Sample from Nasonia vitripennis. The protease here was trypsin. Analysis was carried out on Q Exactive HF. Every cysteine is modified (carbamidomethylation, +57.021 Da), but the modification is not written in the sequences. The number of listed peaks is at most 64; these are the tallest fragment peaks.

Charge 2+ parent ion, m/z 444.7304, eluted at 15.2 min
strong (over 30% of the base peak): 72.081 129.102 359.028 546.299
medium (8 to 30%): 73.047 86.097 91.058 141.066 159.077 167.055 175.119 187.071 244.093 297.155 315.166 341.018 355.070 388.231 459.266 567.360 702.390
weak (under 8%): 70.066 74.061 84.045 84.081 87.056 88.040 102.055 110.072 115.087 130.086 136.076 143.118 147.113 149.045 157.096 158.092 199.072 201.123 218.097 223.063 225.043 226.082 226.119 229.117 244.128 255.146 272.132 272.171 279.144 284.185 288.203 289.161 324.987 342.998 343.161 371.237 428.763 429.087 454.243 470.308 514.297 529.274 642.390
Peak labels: 175.12 is y1+, 289.16 is y2+, 388.23 is y3+, 459.27 is y4+, 546.30 is y5+, 702.39 is y7+, 187.07 is b2+, 244.09 is b3+, 343.16 is b4+, 158.09 is y1-NH3+, 272.13 is y2-NH3+, 529.27 is y5-NH3+, 226.08 is b3-H2O+, 159.08 is a2+, 315.17 is a4+, 226.12 is internal GVS-H2O, 244.13 is internal GVS, 72.08 is imm(V), 87.06 is imm(N), 88.04 is imm(D)
Candidate peptides:
  ADGVSAVNR	near certain, 99%
Formula: C35H61N13O14; Calculated mass: 887.4461 Da; Precursor error: +0.2 ppm; Intensity explained: 37%; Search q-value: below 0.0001; Order not shown by the fragments: A1-D2